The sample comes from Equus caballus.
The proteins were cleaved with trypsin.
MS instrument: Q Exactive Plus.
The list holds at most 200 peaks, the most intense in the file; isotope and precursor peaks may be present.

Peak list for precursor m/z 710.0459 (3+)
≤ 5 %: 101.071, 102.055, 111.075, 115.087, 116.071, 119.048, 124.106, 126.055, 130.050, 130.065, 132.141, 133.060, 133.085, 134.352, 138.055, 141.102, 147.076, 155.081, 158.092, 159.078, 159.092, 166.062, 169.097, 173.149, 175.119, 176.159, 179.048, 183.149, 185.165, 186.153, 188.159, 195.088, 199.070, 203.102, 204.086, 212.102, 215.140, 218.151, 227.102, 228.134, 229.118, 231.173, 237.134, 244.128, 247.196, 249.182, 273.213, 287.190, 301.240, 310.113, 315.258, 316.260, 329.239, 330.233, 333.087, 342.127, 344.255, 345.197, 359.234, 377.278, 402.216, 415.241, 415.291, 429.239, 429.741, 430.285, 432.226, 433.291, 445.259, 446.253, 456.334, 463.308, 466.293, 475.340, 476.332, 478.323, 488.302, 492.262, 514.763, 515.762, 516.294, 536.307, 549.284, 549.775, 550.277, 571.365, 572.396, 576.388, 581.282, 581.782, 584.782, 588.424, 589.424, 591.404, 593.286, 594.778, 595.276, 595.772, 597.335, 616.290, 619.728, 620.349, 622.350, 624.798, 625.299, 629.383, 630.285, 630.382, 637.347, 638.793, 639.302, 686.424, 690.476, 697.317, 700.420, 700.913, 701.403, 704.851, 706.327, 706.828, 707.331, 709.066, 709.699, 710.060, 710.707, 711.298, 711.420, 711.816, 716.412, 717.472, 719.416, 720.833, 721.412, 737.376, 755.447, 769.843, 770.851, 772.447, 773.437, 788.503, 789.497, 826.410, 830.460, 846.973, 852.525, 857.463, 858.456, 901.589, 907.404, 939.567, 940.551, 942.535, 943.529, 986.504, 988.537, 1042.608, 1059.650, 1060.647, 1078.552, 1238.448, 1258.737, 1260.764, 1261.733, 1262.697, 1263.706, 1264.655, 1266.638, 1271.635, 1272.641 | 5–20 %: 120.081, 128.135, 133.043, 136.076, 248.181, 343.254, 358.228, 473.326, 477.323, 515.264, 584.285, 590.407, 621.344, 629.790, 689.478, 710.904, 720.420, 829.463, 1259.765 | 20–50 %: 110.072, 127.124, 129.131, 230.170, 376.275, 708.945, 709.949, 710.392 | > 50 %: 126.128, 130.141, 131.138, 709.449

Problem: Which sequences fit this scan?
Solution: {"(tmt)-LYN(deam)VHGDC(cam)SYILSK(tmt)": "confident"}

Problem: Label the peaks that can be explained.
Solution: 110.072 H immonium; 111.075 H immonium iso1; 126.128 tag reporter; 127.124 tag reporter; 128.135 tag reporter; 129.131 tag reporter; 130.141 tag reporter; 131.138 tag reporter; 132.141 tag reporter iso1; 133.043 C(cam) immonium; 136.076 Y immonium; 230.170 tag ion; 231.173 tag ion iso1; 310.113 internal HGD; 315.258 a1; 316.260 a1 iso1; 333.087 internal GDC(cam); 343.254 b1; 344.255 b1 iso1; 376.275 y1; 377.278 y1 iso1; 429.239 b5(2+); 429.741 b5(2+) iso1; 463.308 y2; 488.302 b2-H2O; 515.264 b7(2+); 515.762 b7(2+) iso1; 576.388 y3; 595.276 b8(2+); 621.344 b3; 622.350 b3 iso1; 629.790 b9-H2O(2+); 638.793 b9(2+); 689.478 y4; 690.476 y4 iso1; 704.851 y10(2+); 711.816 b10-NH3(2+); 720.420 b4; 852.525 y5; 857.463 b5; 939.567 y6; 1271.635 y9; 1272.641 y9 iso1

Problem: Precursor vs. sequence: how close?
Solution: Theoretical m/z = 710.0432, thus error = +3.9 ppm.

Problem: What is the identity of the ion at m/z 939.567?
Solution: The ion observed at m/z 939.567 is y6. It represents the last 6 residues (SYILSK), charge 1+.